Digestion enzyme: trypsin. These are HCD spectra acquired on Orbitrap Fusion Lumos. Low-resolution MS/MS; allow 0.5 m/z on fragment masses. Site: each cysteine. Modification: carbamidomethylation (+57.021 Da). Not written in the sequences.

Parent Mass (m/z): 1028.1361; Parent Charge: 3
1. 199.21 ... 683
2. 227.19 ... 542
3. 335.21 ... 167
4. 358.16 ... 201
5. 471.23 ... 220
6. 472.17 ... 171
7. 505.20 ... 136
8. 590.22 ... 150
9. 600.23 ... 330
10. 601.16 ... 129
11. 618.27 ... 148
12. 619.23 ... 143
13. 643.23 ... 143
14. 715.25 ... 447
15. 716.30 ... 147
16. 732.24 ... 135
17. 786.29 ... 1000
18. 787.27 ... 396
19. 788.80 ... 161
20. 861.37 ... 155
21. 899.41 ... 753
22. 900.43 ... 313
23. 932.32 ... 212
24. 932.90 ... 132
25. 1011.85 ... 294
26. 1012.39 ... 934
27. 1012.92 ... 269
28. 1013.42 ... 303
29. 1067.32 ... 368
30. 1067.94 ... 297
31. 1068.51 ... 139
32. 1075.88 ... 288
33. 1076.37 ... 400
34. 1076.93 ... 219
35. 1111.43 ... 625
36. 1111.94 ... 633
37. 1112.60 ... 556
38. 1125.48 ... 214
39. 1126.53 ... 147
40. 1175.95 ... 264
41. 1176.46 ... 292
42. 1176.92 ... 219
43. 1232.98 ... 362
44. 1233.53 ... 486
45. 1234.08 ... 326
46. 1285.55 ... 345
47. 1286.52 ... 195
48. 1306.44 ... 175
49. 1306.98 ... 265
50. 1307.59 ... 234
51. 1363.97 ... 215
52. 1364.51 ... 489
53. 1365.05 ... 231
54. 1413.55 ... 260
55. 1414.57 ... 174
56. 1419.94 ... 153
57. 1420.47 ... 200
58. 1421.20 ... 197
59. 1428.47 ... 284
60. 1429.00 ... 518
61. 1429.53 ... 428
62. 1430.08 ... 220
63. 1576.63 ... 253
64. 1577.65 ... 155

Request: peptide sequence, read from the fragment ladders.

Since the precursor at m/z 1028.1361 has charge 3+, its neutral mass is 3081.386 Da.

In the y series, reading runs from the C-terminus and begins at water plus a proton (19.018):
y2 335.21: +316.19 = a gap that may be C(+57.02) + R (this step gives no order)
y3 472.17: +136.96 = H
y4 600.23: +128.06 = K/Q
y5 715.25: +115.02 = D
y6 786.29: +71.04 = A
y7 899.41: +113.12 = L/I
y8 1012.39: +112.98 = L/I
y9 1125.48: +113.09 = L/I
y10 1285.55: +160.07 = C(+57.02)
y11 1413.55: +128.00 = K/Q
y12 1576.63: +163.08 = Y
From the last y ion to the intact peptide (MH+): 1505.76 = residues not identified by this step

Starting from a proton (1.007), the b series reads from the N-terminus:
b2 227.19: +226.18 = a gap that may be E + P, or L/I + L/I (this step gives no order)
b4 471.23: +244.04 = a gap that may be D + E, or F + P, or L/I + M, or M(+15.99) + P (this step gives no order)
b5 618.27: +147.04 = F
b6 732.24: +113.97 = N
b7 861.37: +129.13 = E

Joining the ladders at b 861.37 and y 1576.63: 645.40 = residues not identified by this step

From these steps alone: [226.18][244.04]FNE[645.40]Y(K/Q)CLLLAD(K/Q)H[316.19]. Read L as L or I.

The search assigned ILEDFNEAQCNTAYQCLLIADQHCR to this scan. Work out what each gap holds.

The gap of 226.18 is IL, calculated 226.168.
The gap of 244.04 is ED, calculated 244.070.
The gap of 645.40 is AQC(cam)NTA, calculated 645.254.
The gap of 316.19 is C(cam)R, calculated 316.132.
Peptide mass: 3081.374 Da (calculated).

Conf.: near certain
Matched peaks:
786.29	y6
1012.39	y8
899.41	y7
199.21	a2
1111.94	y18 2+
227.19	b2
1429.00	y23 2+
1364.51	y22 2+
1233.53	y20 2+
715.25	y5
1076.37	y17 2+
787.27	y6 13C
1285.55	y10
600.23	y4
900.43	y7 13C
1011.85	y16 2+
1176.46	y19 2+
1306.98	y21 2+
1413.55	y11
1576.63	y12
471.23	b4
1125.48	y9
932.32	b8 or y15 2+
358.16	y5 2+
1286.52	y10 13C
1414.57	y11 13C
472.17	y3
335.21	y2
788.80	y12 2+
1577.65	y12 13C
861.37	b7
618.27	b5
716.30	y5 13C
1126.53	y9 13C
643.23	y10 2+
732.24	b6
601.16	y4 13C